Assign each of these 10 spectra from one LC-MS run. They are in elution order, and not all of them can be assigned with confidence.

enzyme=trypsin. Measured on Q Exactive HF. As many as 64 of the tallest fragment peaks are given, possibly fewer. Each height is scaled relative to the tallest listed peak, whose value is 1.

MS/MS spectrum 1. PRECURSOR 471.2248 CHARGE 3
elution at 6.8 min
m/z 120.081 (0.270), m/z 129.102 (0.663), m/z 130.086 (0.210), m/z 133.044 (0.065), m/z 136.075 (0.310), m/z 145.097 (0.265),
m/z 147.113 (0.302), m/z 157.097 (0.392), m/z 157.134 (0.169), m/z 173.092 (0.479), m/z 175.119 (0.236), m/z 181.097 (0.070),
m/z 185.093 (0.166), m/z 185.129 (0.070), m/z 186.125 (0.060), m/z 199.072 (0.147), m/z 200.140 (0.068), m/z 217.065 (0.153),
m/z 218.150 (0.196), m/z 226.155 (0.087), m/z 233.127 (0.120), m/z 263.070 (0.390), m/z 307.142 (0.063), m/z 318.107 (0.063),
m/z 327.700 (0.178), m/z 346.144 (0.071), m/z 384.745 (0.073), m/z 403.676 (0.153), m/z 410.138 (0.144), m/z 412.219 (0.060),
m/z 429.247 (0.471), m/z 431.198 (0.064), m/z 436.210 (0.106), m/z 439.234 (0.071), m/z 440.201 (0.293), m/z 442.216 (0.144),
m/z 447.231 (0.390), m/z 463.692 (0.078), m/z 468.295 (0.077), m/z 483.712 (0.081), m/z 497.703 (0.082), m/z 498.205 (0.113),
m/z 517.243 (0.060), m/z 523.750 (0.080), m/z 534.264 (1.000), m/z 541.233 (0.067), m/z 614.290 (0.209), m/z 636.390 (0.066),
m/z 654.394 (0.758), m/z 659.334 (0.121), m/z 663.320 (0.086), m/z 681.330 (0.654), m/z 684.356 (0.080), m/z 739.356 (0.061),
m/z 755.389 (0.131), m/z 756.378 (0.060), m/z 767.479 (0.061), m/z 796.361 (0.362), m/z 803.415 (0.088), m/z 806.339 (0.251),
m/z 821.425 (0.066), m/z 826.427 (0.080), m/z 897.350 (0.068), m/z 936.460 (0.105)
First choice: SPYQDHTDHLAK 99%
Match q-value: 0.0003 | Stretches of unproven order: Y3-Q4, T7-D8, H9-L10
Ion assignments: 129.102: y1-H2O | 130.086: y1-NH3 | 136.075: immonium Y | 147.113: y1 | 157.097: a2 | 185.093: b2 | 200.140: y2-H2O | 218.150: y2 | 442.216: y11+++ | 463.692: b8-H2O++ | 468.295: y4 | 523.750: y9-H2O++ | 614.290: y10++ | 684.356: y6 | 803.415: y7-H2O | 821.425: y7 | 936.460: y8

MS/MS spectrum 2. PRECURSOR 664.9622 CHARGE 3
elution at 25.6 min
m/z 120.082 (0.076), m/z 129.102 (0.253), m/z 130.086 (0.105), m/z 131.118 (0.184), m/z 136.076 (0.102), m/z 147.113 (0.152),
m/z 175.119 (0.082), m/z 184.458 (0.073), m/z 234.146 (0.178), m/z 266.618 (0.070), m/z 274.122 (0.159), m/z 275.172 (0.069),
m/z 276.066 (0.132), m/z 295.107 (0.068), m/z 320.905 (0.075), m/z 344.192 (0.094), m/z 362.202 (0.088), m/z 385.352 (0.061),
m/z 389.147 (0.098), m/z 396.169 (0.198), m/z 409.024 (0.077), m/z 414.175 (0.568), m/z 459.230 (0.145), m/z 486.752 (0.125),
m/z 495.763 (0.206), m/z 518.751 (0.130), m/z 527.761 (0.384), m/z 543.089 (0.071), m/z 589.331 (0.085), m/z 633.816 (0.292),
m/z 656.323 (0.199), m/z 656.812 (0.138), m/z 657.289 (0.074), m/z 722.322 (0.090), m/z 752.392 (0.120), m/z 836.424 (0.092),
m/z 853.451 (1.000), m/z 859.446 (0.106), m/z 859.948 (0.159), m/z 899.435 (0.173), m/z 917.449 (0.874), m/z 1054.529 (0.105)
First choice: MSM(+15.99)KEVDEQM(+15.99)YNIQSK 65% / M(+15.99)SMKEVDEQM(+15.99)YNIQSK 20%
Too few site-determining ions to place the modification firmly.
Ion assignments (first sequence): 129.102: y1-H2O | 130.086: y1-NH3 | 136.076: immonium Y | 147.113: y1 | 234.146: y2 | 344.192: y3-H2O | 362.202: y3 | 589.331: y5 | 722.322: b6 | 752.392: y6 | 899.435: y7

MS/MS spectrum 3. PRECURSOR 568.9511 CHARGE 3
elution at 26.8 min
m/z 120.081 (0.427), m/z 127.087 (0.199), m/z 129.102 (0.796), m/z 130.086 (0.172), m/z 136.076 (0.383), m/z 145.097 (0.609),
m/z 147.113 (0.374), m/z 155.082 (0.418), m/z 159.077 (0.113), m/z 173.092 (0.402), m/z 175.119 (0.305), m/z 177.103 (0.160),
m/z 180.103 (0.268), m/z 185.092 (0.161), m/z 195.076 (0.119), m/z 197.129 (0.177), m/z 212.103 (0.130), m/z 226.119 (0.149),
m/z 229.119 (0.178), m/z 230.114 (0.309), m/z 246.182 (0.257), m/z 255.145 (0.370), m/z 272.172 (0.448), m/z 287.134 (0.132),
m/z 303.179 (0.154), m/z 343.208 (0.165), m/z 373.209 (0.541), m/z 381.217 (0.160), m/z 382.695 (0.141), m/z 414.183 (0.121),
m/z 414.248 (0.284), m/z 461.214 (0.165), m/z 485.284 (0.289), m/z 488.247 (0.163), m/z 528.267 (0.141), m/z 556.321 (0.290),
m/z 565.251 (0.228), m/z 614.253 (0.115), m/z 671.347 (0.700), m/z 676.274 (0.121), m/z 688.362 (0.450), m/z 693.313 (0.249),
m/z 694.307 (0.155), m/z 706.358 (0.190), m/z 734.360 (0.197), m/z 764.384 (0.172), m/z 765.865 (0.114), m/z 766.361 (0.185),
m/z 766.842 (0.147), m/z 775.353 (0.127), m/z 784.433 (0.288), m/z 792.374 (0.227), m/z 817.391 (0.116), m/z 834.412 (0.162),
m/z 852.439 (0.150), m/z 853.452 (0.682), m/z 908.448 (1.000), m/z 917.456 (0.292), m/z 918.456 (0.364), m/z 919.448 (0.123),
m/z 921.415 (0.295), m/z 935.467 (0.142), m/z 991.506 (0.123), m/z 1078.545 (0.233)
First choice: NNGHAAQVEIDAAAAPR 99%
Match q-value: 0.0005 | Stretches of unproven order: N1-A6
Ion assignments: 175.119: y1 | 255.145: y2-NH3 | 272.172: y2 | 343.208: y3 | 414.248: y4 | 461.214: b9++ | 485.284: y5 | 556.321: y6 | 565.251: b6 | 671.347: y7 | 676.274: b7-NH3 | 693.313: b7 | 764.384: a8 | 765.865: b16++ | 766.361: b16++ M+1 | 775.353: b8-NH3 | 784.433: y8 | 792.374: b8 | 921.415: b9

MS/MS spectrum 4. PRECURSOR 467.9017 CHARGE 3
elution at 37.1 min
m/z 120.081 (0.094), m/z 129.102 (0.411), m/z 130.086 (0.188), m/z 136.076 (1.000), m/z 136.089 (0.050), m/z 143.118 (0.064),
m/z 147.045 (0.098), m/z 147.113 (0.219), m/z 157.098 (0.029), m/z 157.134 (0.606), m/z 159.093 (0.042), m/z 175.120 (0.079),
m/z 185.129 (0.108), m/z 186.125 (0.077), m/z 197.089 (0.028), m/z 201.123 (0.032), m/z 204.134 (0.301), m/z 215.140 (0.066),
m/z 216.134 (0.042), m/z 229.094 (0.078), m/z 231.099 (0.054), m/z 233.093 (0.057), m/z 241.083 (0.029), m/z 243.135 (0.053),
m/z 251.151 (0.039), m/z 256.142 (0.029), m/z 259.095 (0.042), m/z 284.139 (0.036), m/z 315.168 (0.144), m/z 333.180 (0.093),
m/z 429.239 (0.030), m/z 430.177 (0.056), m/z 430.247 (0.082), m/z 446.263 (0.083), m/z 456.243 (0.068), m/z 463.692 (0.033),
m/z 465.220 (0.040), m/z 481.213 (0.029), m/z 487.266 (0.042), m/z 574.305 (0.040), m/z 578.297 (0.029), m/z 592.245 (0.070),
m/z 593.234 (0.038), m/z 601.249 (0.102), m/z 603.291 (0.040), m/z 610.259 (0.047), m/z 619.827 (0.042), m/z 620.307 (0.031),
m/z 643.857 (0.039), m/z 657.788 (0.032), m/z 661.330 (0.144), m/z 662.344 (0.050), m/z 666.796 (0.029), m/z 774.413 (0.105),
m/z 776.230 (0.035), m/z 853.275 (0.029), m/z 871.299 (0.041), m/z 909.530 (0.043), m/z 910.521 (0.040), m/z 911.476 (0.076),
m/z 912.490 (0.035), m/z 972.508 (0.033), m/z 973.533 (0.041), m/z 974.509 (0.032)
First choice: YNNVHISGSPWK 99%
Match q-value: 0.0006 | Stretches of unproven order: N2-V4, G8-S9, P10-W11
Ion assignments: 129.102: y1-H2O | 130.086: y1-NH3 | 136.076: immonium Y | 147.113: y1 | 159.093: immonium W | 430.247: y3 | 456.243: y8++ | 465.220: internal-NNVH | 574.305: y5 | 619.827: y11++ | 661.330: y6 | 774.413: y7 | 911.476: y8

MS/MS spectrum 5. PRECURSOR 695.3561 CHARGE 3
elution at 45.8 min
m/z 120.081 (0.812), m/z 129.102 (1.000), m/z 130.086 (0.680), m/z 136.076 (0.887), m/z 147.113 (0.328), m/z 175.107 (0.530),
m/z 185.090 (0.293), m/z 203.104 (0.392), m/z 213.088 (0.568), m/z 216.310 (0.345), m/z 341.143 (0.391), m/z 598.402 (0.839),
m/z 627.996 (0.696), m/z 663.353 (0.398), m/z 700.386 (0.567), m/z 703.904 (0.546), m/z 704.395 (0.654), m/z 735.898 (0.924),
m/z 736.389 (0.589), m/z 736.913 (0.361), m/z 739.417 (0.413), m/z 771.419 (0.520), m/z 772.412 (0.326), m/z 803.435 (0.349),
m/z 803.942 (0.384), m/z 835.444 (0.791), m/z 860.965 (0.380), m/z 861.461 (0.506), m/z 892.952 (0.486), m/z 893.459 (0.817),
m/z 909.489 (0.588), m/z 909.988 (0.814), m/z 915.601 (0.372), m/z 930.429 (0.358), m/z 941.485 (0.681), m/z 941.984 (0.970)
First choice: TTPDQAAAIM(+15.99)QPLGEVNRR 90%
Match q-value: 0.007 | Stretches of unproven order: A8-R19
Ion assignments: 175.107: a2 | 185.090: b2-H2O | 203.104: b2 | 627.996: y17+++ | 700.386: y12++ | 735.898: y13++ | 739.417: y14-CH4SO++ | 771.419: y14++ | 835.444: y15++ | 860.965: y16-CH4SO++ | 861.461: y16-CH4SO++ M+1 | 892.952: y16++ | 893.459: y16++ M+1 | 909.489: y17-CH4SO++ | 909.988: y17-CH4SO++ M+1 | 941.485: y17++ | 941.984: y17++ M+1

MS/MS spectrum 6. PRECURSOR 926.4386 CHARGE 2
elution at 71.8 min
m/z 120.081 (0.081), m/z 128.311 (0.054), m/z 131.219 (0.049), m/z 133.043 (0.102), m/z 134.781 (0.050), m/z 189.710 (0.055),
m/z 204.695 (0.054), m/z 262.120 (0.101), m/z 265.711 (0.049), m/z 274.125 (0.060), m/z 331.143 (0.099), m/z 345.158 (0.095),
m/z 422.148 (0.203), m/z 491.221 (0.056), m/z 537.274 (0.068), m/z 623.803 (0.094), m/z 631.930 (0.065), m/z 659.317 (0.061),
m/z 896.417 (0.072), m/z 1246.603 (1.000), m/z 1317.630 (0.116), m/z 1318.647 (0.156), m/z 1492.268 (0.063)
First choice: FNC(+57.02)LAPGPVETEGAFSR 90%
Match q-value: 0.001 | Stretches of unproven order: F1-N2, P6-V9, E10-E12, G13-R17
Ion assignments: 120.081: immonium F | 133.043: immonium C(cam) | 262.120: b2 | 345.158: internal-C(+57.02)LA | 422.148: b3 | 537.274: y5 | 623.803: y12++ | 659.317: y13++ | 896.417: y8 | 1246.603: y12 | 1317.630: y13

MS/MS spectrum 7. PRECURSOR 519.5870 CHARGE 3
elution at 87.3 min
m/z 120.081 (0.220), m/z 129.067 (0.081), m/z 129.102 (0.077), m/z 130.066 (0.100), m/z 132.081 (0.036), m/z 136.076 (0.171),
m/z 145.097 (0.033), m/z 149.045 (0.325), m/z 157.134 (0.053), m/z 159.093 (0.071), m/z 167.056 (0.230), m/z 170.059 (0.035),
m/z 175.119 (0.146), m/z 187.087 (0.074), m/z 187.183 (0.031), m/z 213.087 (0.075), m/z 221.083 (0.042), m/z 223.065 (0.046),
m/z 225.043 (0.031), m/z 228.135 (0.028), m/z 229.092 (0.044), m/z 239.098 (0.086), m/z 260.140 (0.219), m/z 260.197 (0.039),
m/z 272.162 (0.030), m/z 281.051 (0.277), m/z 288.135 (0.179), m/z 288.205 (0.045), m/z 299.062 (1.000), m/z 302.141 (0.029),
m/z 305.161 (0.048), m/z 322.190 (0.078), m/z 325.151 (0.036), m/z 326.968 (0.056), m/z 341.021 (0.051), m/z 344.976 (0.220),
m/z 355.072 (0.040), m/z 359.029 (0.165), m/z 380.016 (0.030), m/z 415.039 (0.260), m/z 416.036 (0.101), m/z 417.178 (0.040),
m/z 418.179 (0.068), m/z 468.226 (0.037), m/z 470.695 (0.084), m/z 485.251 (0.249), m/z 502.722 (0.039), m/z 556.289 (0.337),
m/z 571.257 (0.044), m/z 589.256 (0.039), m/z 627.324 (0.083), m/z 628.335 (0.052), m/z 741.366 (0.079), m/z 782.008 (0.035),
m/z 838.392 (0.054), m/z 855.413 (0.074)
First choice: TWETAINNAAYFR 99%
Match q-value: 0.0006 | Stretches of unproven order: T1-W2, T4-I6
Ion assignments: 120.081: immonium F | 136.076: immonium Y | 159.093: immonium W | 175.119: y1 | 260.140: a2 | 288.135: b2 | 305.161: y2-NH3 | 322.190: y2 | 417.178: b3 | 468.226: y3-NH3 | 485.251: y3 | 556.289: y4 | 571.257: b5-H2O | 627.324: y5 | 741.366: y6 | 838.392: y7-NH3 | 855.413: y7

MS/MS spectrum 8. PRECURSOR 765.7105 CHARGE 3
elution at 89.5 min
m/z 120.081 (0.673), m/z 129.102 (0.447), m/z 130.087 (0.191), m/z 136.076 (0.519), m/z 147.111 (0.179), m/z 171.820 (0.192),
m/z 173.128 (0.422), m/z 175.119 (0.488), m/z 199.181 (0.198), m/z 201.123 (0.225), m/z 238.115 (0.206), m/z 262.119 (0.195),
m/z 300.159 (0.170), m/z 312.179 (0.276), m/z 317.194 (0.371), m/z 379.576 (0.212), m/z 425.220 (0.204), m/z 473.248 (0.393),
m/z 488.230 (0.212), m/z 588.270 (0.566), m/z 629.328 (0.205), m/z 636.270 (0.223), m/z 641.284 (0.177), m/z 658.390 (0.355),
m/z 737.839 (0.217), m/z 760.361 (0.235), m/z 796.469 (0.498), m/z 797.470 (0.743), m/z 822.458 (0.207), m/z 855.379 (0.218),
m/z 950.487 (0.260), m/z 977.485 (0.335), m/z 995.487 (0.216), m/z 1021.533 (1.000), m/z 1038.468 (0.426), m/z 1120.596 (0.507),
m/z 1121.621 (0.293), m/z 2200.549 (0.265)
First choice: LDNC(+57.02)HSTPIHVAEYLLDAAR 90%
Stretches of unproven order: L1-I9, L15-D17
Ion assignments: 136.076: immonium Y | 175.119: y1 | 201.123: a2 | 317.194: y3 | 588.270: b10++ | 629.328: y11++ | 658.390: y6 | 737.839: b13++ | 950.487: y8 | 1021.533: y9 | 1038.468: b9 | 1120.596: y10

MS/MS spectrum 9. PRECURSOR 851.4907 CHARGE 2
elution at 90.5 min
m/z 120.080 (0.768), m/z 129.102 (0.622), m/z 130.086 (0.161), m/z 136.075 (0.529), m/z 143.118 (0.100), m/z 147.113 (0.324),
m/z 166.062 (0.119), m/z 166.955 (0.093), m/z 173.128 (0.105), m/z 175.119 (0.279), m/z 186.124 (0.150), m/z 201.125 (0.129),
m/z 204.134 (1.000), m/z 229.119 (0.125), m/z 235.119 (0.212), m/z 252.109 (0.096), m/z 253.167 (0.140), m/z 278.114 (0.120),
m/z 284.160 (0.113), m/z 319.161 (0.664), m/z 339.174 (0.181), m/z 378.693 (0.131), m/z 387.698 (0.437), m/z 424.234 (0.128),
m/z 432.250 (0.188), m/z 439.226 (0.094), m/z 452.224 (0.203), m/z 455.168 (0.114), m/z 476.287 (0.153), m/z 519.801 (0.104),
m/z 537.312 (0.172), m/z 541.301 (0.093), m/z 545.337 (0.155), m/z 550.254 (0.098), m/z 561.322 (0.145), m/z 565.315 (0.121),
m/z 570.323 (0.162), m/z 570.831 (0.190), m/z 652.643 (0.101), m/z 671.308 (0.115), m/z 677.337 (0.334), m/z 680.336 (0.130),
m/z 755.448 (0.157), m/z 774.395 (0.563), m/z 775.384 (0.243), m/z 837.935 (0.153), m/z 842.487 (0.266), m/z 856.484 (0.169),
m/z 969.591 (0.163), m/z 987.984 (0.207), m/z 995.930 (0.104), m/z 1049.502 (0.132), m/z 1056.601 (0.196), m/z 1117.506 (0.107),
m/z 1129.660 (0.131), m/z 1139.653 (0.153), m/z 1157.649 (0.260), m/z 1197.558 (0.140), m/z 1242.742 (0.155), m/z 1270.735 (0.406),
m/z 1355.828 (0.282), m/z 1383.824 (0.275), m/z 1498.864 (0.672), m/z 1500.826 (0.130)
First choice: LRDGVTLTLSTLIDGK 99%
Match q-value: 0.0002 | Stretches of unproven order: L1-V5, T6-L7
Ion assignments: 129.102: y1-H2O | 130.086: y1-NH3 | 147.113: y1 | 173.128: internal-VT-CO | 186.124: y2-H2O | 201.125: internal-VT | 204.134: y2 | 229.119: internal-ID | 253.167: b2-NH3 | 319.161: y3 | 424.234: b4-H2O | 432.250: y4 | 476.287: b9-H2O++ | 519.801: b10-H2O++ | 541.301: b5 | 545.337: y5 | 570.323: b11-H2O++ | 755.448: b7 | 842.487: prec-H2O++ | 856.484: b8 | 969.591: b9 | 1056.601: b10 | 1129.660: a11 | 1139.653: b11-H2O | 1157.649: b11 | 1242.742: y12-H2O | 1270.735: b12 | 1355.828: a13 | 1383.824: b13 | 1498.864: b14

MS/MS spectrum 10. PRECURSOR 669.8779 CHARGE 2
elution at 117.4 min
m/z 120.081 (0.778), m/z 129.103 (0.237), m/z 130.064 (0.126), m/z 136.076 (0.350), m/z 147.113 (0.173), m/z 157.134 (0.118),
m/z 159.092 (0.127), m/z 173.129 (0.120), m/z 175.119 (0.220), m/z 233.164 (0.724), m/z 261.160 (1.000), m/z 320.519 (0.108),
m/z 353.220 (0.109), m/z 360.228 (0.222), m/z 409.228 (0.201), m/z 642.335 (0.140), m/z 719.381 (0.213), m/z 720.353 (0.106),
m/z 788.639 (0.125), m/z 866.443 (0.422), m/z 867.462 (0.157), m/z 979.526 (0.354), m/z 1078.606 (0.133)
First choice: LFVLFGC(+57.02)EILK 99%
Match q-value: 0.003 | Stretches of unproven order: L1-F2, G6-L10
Ion assignments: 120.081: immonium F | 129.103: y1-H2O | 147.113: y1 | 233.164: a2 | 261.160: b2 | 360.228: b3 | 719.381: y6 | 866.443: y7 | 979.526: y8 | 1078.606: y9